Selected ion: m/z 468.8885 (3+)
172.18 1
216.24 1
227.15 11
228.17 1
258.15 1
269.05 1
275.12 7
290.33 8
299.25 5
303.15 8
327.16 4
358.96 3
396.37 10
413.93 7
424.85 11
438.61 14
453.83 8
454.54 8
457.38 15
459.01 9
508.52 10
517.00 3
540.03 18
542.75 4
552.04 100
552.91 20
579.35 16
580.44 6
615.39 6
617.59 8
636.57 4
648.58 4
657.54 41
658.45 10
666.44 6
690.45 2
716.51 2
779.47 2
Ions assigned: 579.35: y4, 290.33: y4 2+, 666.44: y5 +S, 779.47: y6 +L, 459.01: y7 2+ +H, 508.52: y8 2+ +V, 552.04: y9 2+ +S, 617.59: y10 2+ +M, 172.18: b1 +[Carbamidomethyl]-N, 303.15: b2 +M, 413.93: b7 2+, 275.12: a2, 580.44: y4 13C
Top hit: [Carbamidomethyl]-NMSVHLSPC[Carbamidomethyl]FR [80%]

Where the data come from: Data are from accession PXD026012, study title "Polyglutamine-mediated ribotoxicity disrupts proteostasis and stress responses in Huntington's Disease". The study covers Homo sapiens and Mus musculus. The study asks how polyglutamine-expanded huntingtin disrupts translation, leading to ribosome pausing, collisions and eIF5A depletion in Huntington's disease models. Proteomics was done on isolated polysomes, including RNase-digested polysomes, and on detergent-resistant aggregate fractions from HD mouse brain and cultured cells. Recorded for this sample: method: CID, ion trap MS/MS peak list (MaxQuant). Enzyme: trypsin. Fragment masses are of low resolution, good to about 0.5 m/z.